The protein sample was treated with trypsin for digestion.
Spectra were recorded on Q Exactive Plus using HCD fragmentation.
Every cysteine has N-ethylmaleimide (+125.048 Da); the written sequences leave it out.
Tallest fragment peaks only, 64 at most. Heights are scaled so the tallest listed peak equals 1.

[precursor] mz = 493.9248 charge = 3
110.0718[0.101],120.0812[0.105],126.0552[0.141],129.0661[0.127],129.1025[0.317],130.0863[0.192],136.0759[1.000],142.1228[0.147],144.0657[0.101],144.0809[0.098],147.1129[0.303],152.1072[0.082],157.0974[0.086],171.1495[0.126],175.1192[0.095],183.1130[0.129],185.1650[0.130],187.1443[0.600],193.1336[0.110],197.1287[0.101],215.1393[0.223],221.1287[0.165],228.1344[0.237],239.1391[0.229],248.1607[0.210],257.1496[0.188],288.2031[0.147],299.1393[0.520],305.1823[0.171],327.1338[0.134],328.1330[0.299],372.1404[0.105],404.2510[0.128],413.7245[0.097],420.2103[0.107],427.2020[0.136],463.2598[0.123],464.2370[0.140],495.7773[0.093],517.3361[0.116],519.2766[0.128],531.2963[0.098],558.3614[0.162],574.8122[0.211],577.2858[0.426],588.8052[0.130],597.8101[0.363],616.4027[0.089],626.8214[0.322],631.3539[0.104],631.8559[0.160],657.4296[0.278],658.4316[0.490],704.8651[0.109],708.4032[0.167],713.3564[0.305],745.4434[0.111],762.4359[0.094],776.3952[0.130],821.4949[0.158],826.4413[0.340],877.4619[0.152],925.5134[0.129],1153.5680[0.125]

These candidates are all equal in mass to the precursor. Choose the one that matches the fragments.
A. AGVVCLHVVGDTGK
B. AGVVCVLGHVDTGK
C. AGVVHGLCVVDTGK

Result: B, AGVVCVLGHVDTGK. The number of matched b and y ions is 11 for A, 15 for B and 10 for C.

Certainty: 0.99
Fragment matches: 147.1129 [y1] | 305.1823 [y3] | 420.2103 [y4] | 519.2766 [y5] | 713.3564 [y7] | 826.4413 [y8] | 413.7245 [y8^2+] | 925.5134 [y9] | 463.2598 [y9^2+] | 1153.5680 [y10] | 577.2858 [y10^2+] | 626.8214 [y11^2+] | 704.8651 [y13^2+] | 129.0661 [b2] | 228.1344 [b3] | 129.1025 [y1-18] | 130.0863 [y1-17] | 427.2020 [internal VVC] | 110.0718 [imm. H]